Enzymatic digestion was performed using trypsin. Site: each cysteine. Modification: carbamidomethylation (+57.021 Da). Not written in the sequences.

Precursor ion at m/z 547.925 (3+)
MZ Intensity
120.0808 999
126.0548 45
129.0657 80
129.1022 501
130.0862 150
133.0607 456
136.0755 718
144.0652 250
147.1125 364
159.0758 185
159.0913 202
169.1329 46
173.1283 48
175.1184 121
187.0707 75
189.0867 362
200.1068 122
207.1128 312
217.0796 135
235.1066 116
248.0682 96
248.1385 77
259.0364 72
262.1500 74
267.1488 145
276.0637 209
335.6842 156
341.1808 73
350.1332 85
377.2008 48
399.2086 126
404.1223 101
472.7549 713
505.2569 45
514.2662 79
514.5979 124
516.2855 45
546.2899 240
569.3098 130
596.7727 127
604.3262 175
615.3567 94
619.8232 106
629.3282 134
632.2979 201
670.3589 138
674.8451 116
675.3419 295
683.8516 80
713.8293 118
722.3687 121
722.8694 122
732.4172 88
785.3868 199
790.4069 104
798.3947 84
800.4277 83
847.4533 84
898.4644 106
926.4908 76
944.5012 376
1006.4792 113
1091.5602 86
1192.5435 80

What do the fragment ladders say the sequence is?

Neutral mass 1640.753 Da (precursor m/z 547.925, 3+).

y ladder (C-terminus first), start = water + proton (19.018):
y1 147.1125: +128.0947 = K
y3 377.2008: +230.0883 = possibly E + T (order not shown)
y4 505.2569: +128.0561 = Q
y5 604.3262: +99.0693 = V
y6 732.4172: +128.0910 = K
y7 847.4533: +115.0361 = D
y8 944.5012: +97.0479 = P
y9 1091.5602: +147.0590 = F
From the final y ion to the full peptide (MH+): 550.20 = residues left unassigned

b series from the N-terminal end, starting value H+ (1.007):
b2 276.0637: +275.0564 = possibly C(+57.02) + D (order not shown)
b3 404.1223: +128.0586 = Q

Joining the ladders at b 404.1223 and y 1091.5602: 147.09 = F

Sequence with mass gaps: [275.0564 Da]QFFPDKVQ[230.0883 Da]K.

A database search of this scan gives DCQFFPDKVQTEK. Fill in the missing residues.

275.0564 Da is DC(+57.02), whose residues add up to 275.058.
230.0883 Da is TE, whose residues add up to 230.090.
Its calculated mass is 1640.750 Da, and the precursor gives 1640.753.

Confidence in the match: 0.99
Assigned peaks: 147.1125 -> y1; 377.2008 -> y3; 505.2569 -> y4; 604.3262 -> y5; 732.4172 -> y6; 847.4533 -> y7; 944.5012 -> y8; 472.7549 -> y8^2; 1091.5602 -> y9; 546.2899 -> y9^2; 619.8232 -> y10^2; 683.8516 -> y11^2; 276.0637 -> b2; 404.1223 -> b3; 129.1022 -> y1-H2O; 130.0862 -> y1-NH3; 926.4908 -> y8-H2O; 674.8451 -> y11-H2O^2; 675.3419 -> y11-NH3^2; 248.0682 -> a2; 341.1808 -> internal-PDK; 120.0808 -> F immonium